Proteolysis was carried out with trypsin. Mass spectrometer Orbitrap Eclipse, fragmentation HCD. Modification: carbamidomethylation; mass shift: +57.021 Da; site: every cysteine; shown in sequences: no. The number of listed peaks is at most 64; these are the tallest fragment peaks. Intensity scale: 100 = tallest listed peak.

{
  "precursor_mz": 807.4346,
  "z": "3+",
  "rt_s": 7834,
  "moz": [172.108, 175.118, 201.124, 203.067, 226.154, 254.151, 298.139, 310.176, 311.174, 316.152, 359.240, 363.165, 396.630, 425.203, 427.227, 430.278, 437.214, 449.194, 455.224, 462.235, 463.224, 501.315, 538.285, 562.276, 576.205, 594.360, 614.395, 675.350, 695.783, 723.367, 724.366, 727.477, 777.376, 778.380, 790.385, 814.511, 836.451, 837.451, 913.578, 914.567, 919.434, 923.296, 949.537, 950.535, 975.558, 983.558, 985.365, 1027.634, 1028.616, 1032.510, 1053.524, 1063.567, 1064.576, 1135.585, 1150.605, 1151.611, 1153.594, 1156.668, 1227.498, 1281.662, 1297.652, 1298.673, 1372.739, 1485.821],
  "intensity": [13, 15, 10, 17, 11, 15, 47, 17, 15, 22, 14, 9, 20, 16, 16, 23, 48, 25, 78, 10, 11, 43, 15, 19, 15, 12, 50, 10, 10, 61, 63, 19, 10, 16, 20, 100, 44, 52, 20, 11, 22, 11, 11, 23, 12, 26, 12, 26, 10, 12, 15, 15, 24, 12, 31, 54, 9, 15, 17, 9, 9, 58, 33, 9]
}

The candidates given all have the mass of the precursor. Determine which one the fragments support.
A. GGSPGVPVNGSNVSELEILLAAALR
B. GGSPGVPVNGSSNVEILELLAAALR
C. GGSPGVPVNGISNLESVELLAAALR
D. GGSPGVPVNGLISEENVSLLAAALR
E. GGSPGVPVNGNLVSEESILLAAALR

D

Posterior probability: 0.90
Marked peaks: y1+ = 175.118, internal PGV = 254.151, y3+ = 359.240, a6+ = 427.227, y4+ = 430.278, b6-H2O+ = 437.214, b6+ = 455.224, y5+ = 501.315, internal PVNGLI = 594.360, y6+ = 614.395, y7+ = 727.477, y8+ = 814.511, y9+ = 913.578, y19++ = 983.558, y10+ = 1027.634, y11+ = 1156.668, y13+ = 1372.739, y14+ = 1485.821
Likely interfering peptide: DSIFSNLIGQLDYK/2 at m/z 806.91, with b2+ = 203.067, y2+ = 310.176, b3+ = 316.152, y3+ = 425.203, y4+ = 538.285, y6+ = 723.367, b7+ = 777.376, y7+ = 836.451, y8+ = 949.537, y10+ = 1150.605